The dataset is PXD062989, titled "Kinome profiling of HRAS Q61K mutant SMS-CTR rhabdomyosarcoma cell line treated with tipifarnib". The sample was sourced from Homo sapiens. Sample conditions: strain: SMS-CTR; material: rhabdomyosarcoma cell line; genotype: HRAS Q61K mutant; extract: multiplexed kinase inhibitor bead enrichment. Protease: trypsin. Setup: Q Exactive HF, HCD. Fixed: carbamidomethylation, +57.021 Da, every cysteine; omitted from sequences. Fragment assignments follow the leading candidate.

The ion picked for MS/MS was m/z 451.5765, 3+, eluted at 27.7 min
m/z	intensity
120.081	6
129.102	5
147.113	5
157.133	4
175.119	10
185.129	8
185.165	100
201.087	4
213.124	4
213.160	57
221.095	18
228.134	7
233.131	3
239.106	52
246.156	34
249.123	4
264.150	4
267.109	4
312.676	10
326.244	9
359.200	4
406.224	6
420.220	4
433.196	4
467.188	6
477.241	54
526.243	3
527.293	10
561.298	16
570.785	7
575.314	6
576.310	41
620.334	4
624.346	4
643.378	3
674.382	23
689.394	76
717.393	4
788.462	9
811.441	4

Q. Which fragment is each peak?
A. y1 +R at 175.119; y2 +A at 246.156; y5 +TVD at 561.298; y6 +L at 674.382; y7 +H at 811.441; y7 2+ at 406.224; y10 2+ +AEE at 570.785; b2 +LV at 213.160; a2 at 185.165; int AE at 201.087; int EH at 267.109; int AEEH at 467.188

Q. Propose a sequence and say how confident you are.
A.
#1 LVAEEHLTVDAR: 0.99

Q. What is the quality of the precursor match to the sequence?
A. With a calculated m/z of 451.5771, the error comes to -1.4 ppm.

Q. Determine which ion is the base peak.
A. At m/z 185.165: a2, corresponding to the first 2 residues (LV), charge 1+, minus CO.

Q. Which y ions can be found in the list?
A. y1, y2, y5, y6, y7 and y10.

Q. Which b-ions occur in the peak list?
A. b2.